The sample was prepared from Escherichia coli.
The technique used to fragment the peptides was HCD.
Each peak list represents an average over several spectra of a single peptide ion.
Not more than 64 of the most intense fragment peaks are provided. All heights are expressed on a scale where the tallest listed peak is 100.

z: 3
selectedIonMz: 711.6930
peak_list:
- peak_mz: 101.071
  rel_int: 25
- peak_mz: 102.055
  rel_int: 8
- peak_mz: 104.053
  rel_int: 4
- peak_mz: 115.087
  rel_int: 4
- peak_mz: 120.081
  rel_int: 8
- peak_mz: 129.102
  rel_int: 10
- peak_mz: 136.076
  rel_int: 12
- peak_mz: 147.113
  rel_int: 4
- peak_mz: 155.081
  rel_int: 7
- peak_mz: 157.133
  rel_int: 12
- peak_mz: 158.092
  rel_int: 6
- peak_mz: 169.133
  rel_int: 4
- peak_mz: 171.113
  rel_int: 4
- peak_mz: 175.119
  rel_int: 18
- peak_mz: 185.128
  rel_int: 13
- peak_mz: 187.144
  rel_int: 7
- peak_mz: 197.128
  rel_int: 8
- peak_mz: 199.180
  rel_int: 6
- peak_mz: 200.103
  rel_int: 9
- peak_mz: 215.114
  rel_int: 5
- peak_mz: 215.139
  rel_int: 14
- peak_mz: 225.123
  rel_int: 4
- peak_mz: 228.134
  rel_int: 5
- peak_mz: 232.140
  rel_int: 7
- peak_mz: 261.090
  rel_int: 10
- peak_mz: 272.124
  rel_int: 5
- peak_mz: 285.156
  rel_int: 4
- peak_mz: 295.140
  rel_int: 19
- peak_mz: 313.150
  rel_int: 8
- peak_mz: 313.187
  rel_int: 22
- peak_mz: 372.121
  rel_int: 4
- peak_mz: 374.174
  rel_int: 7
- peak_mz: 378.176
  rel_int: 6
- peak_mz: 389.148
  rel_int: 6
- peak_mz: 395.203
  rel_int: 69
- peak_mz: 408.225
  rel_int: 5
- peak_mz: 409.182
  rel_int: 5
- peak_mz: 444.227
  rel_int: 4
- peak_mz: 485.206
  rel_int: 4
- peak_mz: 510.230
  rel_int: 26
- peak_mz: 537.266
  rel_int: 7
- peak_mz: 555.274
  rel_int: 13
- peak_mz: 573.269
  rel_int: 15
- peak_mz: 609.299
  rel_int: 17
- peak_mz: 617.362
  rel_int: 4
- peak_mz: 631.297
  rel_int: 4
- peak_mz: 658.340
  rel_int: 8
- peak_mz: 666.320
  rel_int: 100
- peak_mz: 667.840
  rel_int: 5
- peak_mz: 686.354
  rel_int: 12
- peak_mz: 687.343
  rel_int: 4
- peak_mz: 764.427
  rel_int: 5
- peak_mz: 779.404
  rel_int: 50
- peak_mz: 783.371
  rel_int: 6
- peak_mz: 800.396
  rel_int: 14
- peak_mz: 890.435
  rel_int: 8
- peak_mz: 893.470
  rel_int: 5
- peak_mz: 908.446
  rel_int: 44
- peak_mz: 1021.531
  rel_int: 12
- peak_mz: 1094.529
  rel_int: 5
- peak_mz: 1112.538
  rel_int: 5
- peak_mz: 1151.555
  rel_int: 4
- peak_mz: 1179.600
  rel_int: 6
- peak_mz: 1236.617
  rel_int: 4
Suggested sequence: LAQMEINPGGTLELGVDYGR
Match confidence: 0.99
Other candidates: n/a
From protein: Maltoporin (lamB, P02943)
Position in protein: 201-220
Stretches of unproven order: L1-A2, G10-T11
Peak labels:
- y6, 666.320
- y3, 395.203
- y7, 779.404
- y8, 908.446
- y4, 510.230
- imm. Q, 101.071
- b3, 313.187
- y1, 175.119
- y5, 609.299
- b5, 573.269
- internal TL, 215.139
- b7, 800.396
- internal PGGTLE, 555.274
- b2, 185.128
- imm. Y, 136.076
- y9, 1021.531
- a2, 157.133
- b6, 686.354
- internal ME, 261.090
- internal AQ, 200.103
- internal PGGT, 313.150
- internal TL-H2O, 197.128
- y8-H2O, 890.435
- imm. E, 102.055
- y13-H2O++, 658.340
- y2, 232.140
- internal TL-CO, 187.144
- internal MEI, 374.174
- internal PG, 155.081
- y1-NH3, 158.092
- b7-NH3, 783.371
- internal QME, 389.148
- y11, 1179.600
- y3-NH3, 378.176
- b11-H2O, 1094.529
- internal GVD, 272.124
- internal IN, 228.134
- b11, 1112.538
- y2-NH3, 215.114
- b4, 444.227
- imm. M, 104.053
- internal LG, 171.113
- y12, 1236.617